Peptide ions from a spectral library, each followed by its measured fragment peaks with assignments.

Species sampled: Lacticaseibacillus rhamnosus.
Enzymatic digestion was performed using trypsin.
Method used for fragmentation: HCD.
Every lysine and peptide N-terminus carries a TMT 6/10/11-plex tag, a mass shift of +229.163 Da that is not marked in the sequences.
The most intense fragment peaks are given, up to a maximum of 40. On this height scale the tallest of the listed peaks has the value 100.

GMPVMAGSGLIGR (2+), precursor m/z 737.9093
122.851   13%
151.666   13%
151.673   13%
175.119   24% = y1
191.934   11%
191.958   12%
228.896   16%
230.170   33% = tag ion
250.678   9%
250.712   19%
250.728   11%
287.192   44% = b1
390.237   50% = a2
418.233   69% = b2
477.211   9%
487.282   18%
491.408   20%
500.252   10%
614.353   21% = b4
645.331   9%
659.388   8% = y7
728.899   14% = p-H2O^2
730.419   20% = y8
745.393   12% = b5
761.402   18%
767.776   22%
767.871   15%
861.461   13% = y9
873.460   9% = b7
1017.506   20% = b9
1057.584   86% = y11
1130.594   10% = b10
1131.586   14%
1188.627   10% = y12
1245.639   12%
1316.681   42%
1317.681   100%
1325.686   12%
1353.587   13%
1427.948   9%
Probability correct: 0.99